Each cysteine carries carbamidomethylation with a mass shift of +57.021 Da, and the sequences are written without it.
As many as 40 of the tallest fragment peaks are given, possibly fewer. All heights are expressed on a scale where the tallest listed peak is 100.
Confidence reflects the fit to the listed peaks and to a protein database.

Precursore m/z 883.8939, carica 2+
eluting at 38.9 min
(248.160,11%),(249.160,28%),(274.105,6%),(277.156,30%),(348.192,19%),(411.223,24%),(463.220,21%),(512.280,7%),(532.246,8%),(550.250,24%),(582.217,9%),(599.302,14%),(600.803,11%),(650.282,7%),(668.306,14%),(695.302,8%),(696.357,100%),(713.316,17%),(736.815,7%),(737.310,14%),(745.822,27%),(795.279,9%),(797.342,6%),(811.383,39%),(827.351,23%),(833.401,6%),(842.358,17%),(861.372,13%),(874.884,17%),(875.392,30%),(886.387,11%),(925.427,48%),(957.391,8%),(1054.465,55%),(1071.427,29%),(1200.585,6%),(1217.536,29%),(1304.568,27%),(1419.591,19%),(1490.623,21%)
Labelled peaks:
| m/z | ion |
|---|---|
| 248.160 | y2+ |
| 411.223 | y3+ |
| 512.280 | y4+ |
| 599.302 | y5+ |
| 696.357 | y6+ |
| 811.383 | y7+ |
| 925.427 | y8+ |
| 1054.465 | y9+ |
| 1217.536 | y10+ |
| 1304.568 | y11+ |
| 1419.591 | y12+ |
| 1490.623 | y13+ |
| 745.822 | y13++ |
| 827.351 | y14++ |
| 277.156 | b2+ |
| 348.192 | b3+ |
| 463.220 | b4+ |
| 550.250 | b5+ |
| 713.316 | b6+ |
| 842.358 | b7+ |
| 1071.427 | b9+ |
| 736.815 | y13-H2O++ |
| 737.310 | y13-NH3++ |
| 532.246 | b5-H2O+ |
| 695.302 | b6-H2O+ |
| 249.160 | a2+ |
| 874.884 | prec-H2O++ |
| 875.392 | prec-NH3++ |
| 274.105 | internal ADS |
Top hit: LYADSYENDPSTYTK, very strong, 99%
Elemental formula: C78H111N17O30 | Theoretical neutral mass: 1765.7683 Da | Bond coverage: 13 of 14 | Order taken from the database: T14-K15

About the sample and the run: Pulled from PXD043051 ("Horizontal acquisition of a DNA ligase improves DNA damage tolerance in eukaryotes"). Sample origin: Adineta vaga. The sample: material: whole animal soluble protein extract. Digestion enzyme: trypsin. Acquisition was done on timsTOF Pro.